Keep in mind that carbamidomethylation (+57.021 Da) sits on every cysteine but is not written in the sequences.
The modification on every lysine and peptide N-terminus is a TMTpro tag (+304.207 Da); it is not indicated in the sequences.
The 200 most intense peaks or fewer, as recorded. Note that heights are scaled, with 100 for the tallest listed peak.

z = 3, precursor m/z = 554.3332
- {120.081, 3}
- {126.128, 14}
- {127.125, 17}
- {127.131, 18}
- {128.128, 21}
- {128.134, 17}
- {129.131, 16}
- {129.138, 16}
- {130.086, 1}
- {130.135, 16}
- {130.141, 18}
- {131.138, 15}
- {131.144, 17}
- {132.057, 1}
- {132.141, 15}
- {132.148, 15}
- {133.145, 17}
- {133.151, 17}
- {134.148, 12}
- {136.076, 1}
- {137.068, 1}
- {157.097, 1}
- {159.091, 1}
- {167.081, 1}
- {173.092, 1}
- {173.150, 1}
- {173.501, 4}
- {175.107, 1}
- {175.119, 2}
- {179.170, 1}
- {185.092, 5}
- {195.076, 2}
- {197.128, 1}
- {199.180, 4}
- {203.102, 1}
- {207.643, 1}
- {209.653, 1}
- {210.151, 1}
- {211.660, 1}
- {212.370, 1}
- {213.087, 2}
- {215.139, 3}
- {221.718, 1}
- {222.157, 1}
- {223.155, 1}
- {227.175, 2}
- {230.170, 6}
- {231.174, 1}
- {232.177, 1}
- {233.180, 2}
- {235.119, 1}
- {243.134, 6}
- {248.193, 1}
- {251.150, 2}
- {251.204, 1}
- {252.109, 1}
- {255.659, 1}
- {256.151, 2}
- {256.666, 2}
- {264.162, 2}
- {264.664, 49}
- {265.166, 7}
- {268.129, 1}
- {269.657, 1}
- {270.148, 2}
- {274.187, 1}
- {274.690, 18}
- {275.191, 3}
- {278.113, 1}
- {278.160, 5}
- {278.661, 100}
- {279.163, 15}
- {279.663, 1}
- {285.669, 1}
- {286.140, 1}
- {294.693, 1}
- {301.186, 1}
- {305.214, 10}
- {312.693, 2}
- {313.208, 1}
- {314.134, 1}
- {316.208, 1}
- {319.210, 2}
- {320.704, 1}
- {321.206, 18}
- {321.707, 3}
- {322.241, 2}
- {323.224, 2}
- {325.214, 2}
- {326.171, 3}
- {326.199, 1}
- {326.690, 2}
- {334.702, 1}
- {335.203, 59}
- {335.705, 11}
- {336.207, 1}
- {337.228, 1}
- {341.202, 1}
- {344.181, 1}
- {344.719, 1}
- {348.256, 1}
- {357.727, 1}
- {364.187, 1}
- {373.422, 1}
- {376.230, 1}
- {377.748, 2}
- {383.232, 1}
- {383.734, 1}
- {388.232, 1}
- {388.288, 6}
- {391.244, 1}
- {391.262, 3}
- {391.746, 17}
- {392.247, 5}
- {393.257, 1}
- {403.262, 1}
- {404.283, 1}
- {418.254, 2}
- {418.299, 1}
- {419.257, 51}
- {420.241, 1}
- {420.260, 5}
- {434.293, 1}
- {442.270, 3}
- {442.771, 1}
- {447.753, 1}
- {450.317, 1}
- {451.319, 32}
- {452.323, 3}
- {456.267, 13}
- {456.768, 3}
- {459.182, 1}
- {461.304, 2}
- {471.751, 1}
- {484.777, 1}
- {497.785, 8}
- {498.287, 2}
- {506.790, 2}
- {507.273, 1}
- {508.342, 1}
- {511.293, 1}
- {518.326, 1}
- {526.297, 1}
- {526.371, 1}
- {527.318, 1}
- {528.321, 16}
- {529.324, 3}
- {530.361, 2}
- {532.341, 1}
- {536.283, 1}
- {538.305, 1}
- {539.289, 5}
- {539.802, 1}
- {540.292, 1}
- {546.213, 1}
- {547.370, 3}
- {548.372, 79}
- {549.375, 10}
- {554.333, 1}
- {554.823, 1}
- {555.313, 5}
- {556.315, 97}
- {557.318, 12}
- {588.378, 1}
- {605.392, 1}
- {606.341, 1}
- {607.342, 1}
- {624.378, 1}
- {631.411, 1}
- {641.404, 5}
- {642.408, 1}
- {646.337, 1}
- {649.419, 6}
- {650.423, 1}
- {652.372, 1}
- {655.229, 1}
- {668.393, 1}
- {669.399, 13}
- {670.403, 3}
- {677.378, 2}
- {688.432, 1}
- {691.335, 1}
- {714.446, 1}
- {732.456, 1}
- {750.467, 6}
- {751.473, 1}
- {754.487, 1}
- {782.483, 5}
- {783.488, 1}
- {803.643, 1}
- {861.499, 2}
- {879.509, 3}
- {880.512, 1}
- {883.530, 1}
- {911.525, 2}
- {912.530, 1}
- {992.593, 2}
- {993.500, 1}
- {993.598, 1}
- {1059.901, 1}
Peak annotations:
| m/z | ion |
|---|---|
| 451.319 | y1 +K |
| 548.372 | y2 +P |
| 274.690 | y2++ |
| 649.419 | y3 +T |
| 325.214 | y3++ |
| 750.467 | y4 +T |
| 879.509 | y5 +E |
| 992.593 | y6 +L |
| 419.257 | b1 +N |
| 556.315 | b2 +H |
| 278.661 | b2++ |
| 669.399 | b3 +L |
| 335.203 | b3++ |
| 782.483 | b4 +L |
| 391.746 | b4++ |
| 911.525 | b5 +E |
| 456.267 | b5++ |
| 506.790 | b6++ +T |
| 434.293 | y1-NH3 |
| 530.361 | y2-H2O |
| 631.411 | y3-H2O |
| 316.208 | y3-H2O++ |
| 732.456 | y4-H2O |
| 861.499 | y5-H2O |
| 538.305 | b2-H2O |
| 539.289 | b2-NH3 |
| 269.657 | b2-H2O++ |
| 270.148 | b2-NH3++ |
| 652.372 | b3-NH3 |
| 326.199 | b3-H2O++ |
| 326.690 | b3-NH3++ |
| 383.232 | b4-NH3++ |
| 447.753 | b5-NH3++ |
| 497.785 | b6-H2O++ |
| 391.262 | a1 |
| 528.321 | a2 |
| 641.404 | a3 |
| 754.487 | a4 |
| 883.530 | a5 |
| 554.333 | precursor+++ |
| 175.107 | internal TT-CO |
| 185.092 | internal TT-H2O |
| 199.180 | internal LL-CO |
| 203.102 | internal TT |
| 215.139 | internal LE-CO |
| 223.155 | internal HL-CO |
| 227.175 | internal LL |
| 243.134 | internal LE |
| 251.150 | internal HL |
| 326.171 | internal LET-H2O |
| 344.181 | internal LET |
| 305.214 | intact tag |
| 126.128 | reporter ion |
| 127.125 | reporter ion |
| 127.131 | reporter ion |
| 128.128 | reporter ion |
| 128.134 | reporter ion |
| 129.131 | reporter ion |
| 129.138 | reporter ion |
| 130.135 | reporter ion |
| 130.141 | reporter ion |
| 131.138 | reporter ion |
| 131.144 | reporter ion |
| 132.141 | reporter ion |
| 132.148 | reporter ion |
| 133.145 | reporter ion |
| 133.151 | reporter ion |
| 134.148 | reporter ion |
| 275.191 | y2++ isotope |
| 279.163 | b2++ isotope |
| 279.663 | b2++ 2nd isotope |
| 335.705 | b3++ isotope |
| 336.207 | b3++ 2nd isotope |
| 383.734 | b4-NH3++ isotope |
| 392.247 | b4++ isotope |
| 420.260 | b1 isotope |
| 452.323 | y1 isotope |
| 456.768 | b5++ isotope |
| 498.287 | b6-H2O++ isotope |
| 529.324 | a2 isotope |
| 540.292 | b2-NH3 isotope |
| 549.375 | y2 isotope |
| 557.318 | b2 isotope |
| 642.408 | a3 isotope |
| 650.423 | y3 isotope |
| 670.403 | b3 isotope |
| 751.473 | y4 isotope |
| 783.488 | b4 isotope |
| 880.512 | y5 isotope |
| 912.530 | b5 isotope |
| 993.598 | y6 isotope |
First choice: NHLLETTPK (very strong)
Modified residues: only the fixed ones
Elemental formula: C62[13C]14H127N15[15N]4O21
Calculated mass: 1659.9805 Da
Mass error: -1.6 ppm
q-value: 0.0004
Protein: Serine/threonine-protein kinase TAO1 (Taok1, O88664)
Residues: 742-750
Organism: Rattus norvegicus
Precursor neutral mass: 1659.978 Da
Residues the ladder does not order: none

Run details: Taxonomy: Rattus norvegicus. The sample: material: whole brain. For digestion, trypsin was used. Fragment spectra were generated by HCD and measured on Orbitrap Fusion.